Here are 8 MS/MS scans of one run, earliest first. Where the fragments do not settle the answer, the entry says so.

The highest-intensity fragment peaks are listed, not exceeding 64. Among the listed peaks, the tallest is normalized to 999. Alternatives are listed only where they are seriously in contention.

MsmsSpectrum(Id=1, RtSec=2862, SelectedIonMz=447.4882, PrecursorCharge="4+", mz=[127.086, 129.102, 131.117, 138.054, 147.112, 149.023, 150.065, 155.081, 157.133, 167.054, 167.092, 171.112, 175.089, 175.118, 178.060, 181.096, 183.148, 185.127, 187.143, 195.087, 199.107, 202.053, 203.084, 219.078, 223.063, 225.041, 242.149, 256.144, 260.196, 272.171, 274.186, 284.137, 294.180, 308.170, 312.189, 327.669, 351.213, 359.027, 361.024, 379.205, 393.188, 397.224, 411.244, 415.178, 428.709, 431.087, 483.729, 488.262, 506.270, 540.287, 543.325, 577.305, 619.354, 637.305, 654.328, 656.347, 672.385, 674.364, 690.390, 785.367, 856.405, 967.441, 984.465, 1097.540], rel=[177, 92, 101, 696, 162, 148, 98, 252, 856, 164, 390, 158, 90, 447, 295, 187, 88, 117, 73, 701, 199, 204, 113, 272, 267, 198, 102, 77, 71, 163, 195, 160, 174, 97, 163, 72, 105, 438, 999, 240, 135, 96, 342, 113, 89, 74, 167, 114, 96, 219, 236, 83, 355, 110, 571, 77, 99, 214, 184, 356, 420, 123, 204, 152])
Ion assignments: 175.118 -> y1 | 274.186 -> y2 | 411.244 -> y3 | 540.287 -> y4 | 654.328 -> y5 | 327.669 -> y5^2 | 785.367 -> y6 | 393.188 -> y6^2 | 856.405 -> y7 | 428.709 -> y7^2 | 984.465 -> y8 | 1097.540 -> y9 | 656.347 -> y11^2 | 185.127 -> b2 | 242.149 -> b3 | 379.205 -> b4 | 577.305 -> b6 | 690.390 -> b7 | 637.305 -> y5-NH3 | 967.441 -> y8-NH3 | 483.729 -> y8-H2O^2 | 672.385 -> b7-H2O | 157.133 -> a2 | 351.213 -> a4 | 294.180 -> int PTI-H2O | 308.170 -> int IGH | 312.189 -> int PTI
Rank 1: AIGHPTILQAMNEHVR - near certain, 99%
Intensity explained: 41%
Protein match: Uncharacterized protein (NITMOv2_1741, A0A0K2GB14)

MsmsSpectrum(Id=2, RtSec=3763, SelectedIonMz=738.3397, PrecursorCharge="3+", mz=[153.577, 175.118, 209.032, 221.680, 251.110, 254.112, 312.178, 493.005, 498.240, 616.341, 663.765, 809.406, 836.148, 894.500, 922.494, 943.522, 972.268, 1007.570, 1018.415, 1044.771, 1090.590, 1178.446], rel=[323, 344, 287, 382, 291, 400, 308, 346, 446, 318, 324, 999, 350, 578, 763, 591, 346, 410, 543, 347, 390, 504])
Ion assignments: 175.118 -> y1 | 312.178 -> y2 | 498.240 -> y4 | 1018.415 -> y8 | 1178.446 -> y9 | 809.406 -> b8 | 922.494 -> b9 | 894.500 -> a9
Rank 1: RPC[Carbamidomethyl]PALGGLIC[Carbamidomethyl]SLC[Carbamidomethyl]C[Carbamidomethyl]GEHR - very likely, 90%
Intensity explained: 47%
Protein match: Uncharacterized protein (NITMOv2_0666, A0A0K2G911)

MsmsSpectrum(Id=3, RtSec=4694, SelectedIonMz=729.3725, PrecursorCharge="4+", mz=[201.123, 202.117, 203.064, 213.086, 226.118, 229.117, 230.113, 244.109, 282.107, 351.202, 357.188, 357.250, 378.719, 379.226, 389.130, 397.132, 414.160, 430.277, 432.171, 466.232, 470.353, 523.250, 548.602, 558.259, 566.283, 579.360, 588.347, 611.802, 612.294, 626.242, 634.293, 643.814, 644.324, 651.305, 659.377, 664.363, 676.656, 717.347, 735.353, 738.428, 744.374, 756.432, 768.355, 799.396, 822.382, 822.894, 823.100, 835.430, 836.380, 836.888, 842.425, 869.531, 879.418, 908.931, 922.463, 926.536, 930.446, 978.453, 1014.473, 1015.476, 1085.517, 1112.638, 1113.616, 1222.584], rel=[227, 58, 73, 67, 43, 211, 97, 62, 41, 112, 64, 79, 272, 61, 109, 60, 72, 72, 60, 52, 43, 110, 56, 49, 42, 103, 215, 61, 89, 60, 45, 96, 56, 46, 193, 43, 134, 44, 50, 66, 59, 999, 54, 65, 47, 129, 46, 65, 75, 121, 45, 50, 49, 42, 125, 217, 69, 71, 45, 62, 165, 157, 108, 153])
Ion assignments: 430.277 -> y4 | 588.347 -> y6 | 659.377 -> y7 | 756.432 -> y8 | 378.719 -> y8^2 | 869.531 -> y9 | 926.536 -> y10 | 1112.638 -> y11 | 230.113 -> b2 | 432.171 -> b4 | 738.428 -> y8-H2O | 213.086 -> b2-NH3 | 414.160 -> b4-H2O | 768.355 -> b14-NH3^2 | 836.380 -> b15-H2O^2 | 836.888 -> b15-NH3^2 | 1014.473 -> b18-H2O^2 | 202.117 -> a2 | 201.123 -> int TV | 203.064 -> int SD | 226.118 -> int PAG | 244.109 -> int WG | 357.188 -> int IWG
Rank 1: QTSDQTVLQDHEIGHIWGIPAGTLAAR - very likely, 90%
Intensity explained: 52%
Protein match: Uncharacterized protein (NITMOv2_2530, A0A0K2GDC5)
Probable second peptide in the scan: LDSGEDVFVHYSALQGDGFK [z=3] - 229.117 -> b2 | 351.202 -> y3 | 523.250 -> y5 | 651.305 -> y6 | 835.430 -> y8 | 922.463 -> y9 | 1085.517 -> y10 | 1222.584 -> y11

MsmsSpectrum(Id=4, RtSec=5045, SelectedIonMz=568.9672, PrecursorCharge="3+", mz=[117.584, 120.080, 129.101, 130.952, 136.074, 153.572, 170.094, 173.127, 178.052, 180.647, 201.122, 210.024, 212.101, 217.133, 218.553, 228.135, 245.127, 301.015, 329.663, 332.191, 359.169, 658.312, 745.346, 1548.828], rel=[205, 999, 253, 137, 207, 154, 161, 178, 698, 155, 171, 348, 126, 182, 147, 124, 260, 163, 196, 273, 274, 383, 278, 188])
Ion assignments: 332.191 -> y3 | 658.312 -> y6 | 329.663 -> y6^2 | 745.346 -> y7 | 129.101 -> y1-H2O | 359.169 -> b4-H2O | 120.080 -> imm. F
Rank 1: FGATIPFILSPNDGQK - toss-up, 60%

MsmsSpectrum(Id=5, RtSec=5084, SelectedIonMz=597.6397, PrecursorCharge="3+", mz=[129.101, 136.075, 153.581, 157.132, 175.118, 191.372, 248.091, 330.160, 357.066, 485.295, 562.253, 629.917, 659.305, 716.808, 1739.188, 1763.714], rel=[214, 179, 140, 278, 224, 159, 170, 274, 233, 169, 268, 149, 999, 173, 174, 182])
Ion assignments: 175.118 -> y1 | 562.253 -> y5 | 659.305 -> y6 | 330.160 -> y6^2 | 157.132 -> a2
Rank 1: AITFLMADGVLPSNEGR - toss-up, 60%

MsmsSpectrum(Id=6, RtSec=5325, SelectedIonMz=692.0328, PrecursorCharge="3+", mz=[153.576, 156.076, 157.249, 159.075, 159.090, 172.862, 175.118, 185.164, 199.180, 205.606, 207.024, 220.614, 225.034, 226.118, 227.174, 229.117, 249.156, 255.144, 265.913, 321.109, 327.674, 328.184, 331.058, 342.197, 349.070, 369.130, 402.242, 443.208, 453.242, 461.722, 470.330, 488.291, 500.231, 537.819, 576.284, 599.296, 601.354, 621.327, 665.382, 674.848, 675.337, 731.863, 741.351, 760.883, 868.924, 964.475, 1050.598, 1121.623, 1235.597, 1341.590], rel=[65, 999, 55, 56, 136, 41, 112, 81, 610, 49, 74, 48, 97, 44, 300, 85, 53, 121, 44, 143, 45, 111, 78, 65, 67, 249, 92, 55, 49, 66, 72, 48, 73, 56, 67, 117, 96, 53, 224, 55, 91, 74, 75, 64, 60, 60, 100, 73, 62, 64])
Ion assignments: 156.076 -> y1 | 255.144 -> y2 | 443.208 -> y4 | 500.231 -> y5 | 599.296 -> y6 | 760.883 -> y13^2 | 227.174 -> b2 | 199.180 -> a2 | 229.117 -> int ID | 328.184 -> int IDV | 159.090 -> imm. W
Rank 1: LLIDVIDDRHWVVGGMVH - very likely, 90%
Intensity explained: 47%
Protein match: Methyltransferase domain-containing protein (NITMOv2_1081, A0A0K2GAA0)

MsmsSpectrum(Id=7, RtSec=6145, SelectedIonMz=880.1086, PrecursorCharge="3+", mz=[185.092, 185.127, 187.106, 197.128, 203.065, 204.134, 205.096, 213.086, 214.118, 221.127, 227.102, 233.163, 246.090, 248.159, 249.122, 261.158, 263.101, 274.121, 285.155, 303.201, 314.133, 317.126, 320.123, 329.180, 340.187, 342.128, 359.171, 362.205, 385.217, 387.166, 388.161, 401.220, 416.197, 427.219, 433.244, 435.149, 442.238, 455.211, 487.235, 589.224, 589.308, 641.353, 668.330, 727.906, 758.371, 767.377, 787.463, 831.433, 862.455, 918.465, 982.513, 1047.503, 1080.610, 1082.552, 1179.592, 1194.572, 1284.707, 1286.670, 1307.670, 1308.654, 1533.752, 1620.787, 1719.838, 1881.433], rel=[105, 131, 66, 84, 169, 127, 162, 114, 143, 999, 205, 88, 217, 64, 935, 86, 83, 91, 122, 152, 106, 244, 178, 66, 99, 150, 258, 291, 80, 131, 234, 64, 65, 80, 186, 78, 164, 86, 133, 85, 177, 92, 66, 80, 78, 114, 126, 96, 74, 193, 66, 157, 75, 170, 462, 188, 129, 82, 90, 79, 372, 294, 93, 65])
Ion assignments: 248.159 -> y2 | 385.217 -> y3 | 442.238 -> y4 | 589.308 -> y5 | 831.433 -> y7 | 918.465 -> y8 | 1047.503 -> y9 | 1194.572 -> y10 | 1307.670 -> y11 | 1533.752 -> y13 | 767.377 -> y13^2 | 1620.787 -> y14 | 1719.838 -> y15 | 249.122 -> b2 | 362.205 -> b3 | 433.244 -> b4 | 758.371 -> y13-H2O^2 | 221.127 -> a2 | 185.092 -> int SP | 185.127 -> int IA | 187.106 -> int VS | 205.096 -> int FG | 214.118 -> int VN | 227.102 -> int PE | 233.163 -> int FI-CO | 246.090 -> int NM | 261.158 -> int FI | 274.121 -> int MAA | 285.155 -> int AVN | 314.133 -> int SPE | 317.126 -> int NMA | 329.180 -> int AAVS | 340.187 -> int PEL | 388.161 -> int NMAA | 416.197 -> int AVNM | 427.219 -> int SPEL
Rank 1: TFIAVNMAAVSPELFESELFGHTK - near certain, 99%
Intensity explained: 67%
Protein match: Putative transmembrane signal transduction receptor and sigma-54 dependent response regulator (NITMOv2_0792, A0A0K2G9E2)

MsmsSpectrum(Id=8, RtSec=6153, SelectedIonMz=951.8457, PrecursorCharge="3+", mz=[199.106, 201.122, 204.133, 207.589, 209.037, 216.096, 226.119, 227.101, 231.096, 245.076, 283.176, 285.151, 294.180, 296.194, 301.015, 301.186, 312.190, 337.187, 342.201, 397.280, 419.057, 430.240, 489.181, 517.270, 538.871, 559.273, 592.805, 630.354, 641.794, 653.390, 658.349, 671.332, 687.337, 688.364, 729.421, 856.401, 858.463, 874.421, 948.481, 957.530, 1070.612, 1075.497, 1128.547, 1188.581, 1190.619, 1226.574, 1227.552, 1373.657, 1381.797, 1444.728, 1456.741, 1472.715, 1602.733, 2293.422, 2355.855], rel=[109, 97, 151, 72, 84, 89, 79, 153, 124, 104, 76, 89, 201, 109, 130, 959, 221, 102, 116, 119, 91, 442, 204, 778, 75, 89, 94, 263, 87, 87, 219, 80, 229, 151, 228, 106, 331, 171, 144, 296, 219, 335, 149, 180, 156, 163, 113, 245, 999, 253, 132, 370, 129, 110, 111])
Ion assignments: 430.240 -> y4 | 517.270 -> y5 | 630.354 -> y6 | 729.421 -> y7 | 858.463 -> y8 | 957.530 -> y9 | 1070.612 -> y10 | 1381.797 -> y13 | 658.349 -> b6 | 874.421 -> b8 | 1075.497 -> b10 | 1188.581 -> b11 | 1373.657 -> b13 | 687.337 -> b13^2 | 1472.715 -> b14 | 1444.728 -> a14 | 199.106 -> int PT | 201.122 -> int SI | 294.180 -> int PTL-H2O | 312.190 -> int PTL | 342.201 -> int LVE
Rank 1: DRSSIVTDSNIQGVPTLLVEVLSPGTR - near certain, 99%
Intensity explained: 57%
Protein match: Putative restriction endonuclease domain-containing protein (NITMOv2_3269, A0A0K2GFC9)

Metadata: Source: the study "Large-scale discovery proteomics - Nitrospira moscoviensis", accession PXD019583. Taxonomy: Nitrospira moscoviensis. The protease here was trypsin. Instrument of acquisition: Q Exactive.